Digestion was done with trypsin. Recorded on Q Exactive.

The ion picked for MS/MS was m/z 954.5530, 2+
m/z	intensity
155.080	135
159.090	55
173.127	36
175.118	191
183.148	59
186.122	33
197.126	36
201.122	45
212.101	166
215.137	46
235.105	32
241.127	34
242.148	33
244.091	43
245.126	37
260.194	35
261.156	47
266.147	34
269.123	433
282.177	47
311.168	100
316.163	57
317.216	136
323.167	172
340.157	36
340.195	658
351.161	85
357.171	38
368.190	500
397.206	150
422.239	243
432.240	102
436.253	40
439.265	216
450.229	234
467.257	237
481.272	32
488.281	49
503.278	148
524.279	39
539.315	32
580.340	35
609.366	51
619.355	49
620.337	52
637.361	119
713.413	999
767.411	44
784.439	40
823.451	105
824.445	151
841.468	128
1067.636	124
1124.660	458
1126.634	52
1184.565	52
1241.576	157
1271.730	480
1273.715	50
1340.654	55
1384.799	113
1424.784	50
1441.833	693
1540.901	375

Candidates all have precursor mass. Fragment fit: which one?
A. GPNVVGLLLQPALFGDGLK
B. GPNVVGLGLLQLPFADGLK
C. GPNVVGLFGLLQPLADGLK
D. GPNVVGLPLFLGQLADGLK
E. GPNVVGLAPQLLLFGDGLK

C

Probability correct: 99%
Marked peaks: b2 = 155.08, int(PN) = 212.10, a3 = 241.13, int(LQ) = 242.15, int(ADG) = 244.09, y2 = 260.19, int(LF) = 261.16, b3 = 269.12, int(PLA) = 282.18, int(PNV) = 311.17, y3 = 317.22, a4 = 340.20, b4-NH3 = 351.16, int(LADG) = 357.17, b4 = 368.19, int(PLAD) = 397.21, y4 = 432.24, a5 = 439.27, b5-NH3 = 450.23, b5 = 467.26, y5 = 503.28, b6 = 524.28, int(PNVVGL) = 580.34, a7 = 609.37, b7-H2O = 619.36, b7-NH3 = 620.34, b7 = 637.36, y7 = 713.41, b8-NH3 = 767.41, y8-NH3 = 824.45, y8 = 841.47, y11 = 1124.66, y12 = 1271.73, y13 = 1384.80, y14 = 1441.83, y15 = 1540.90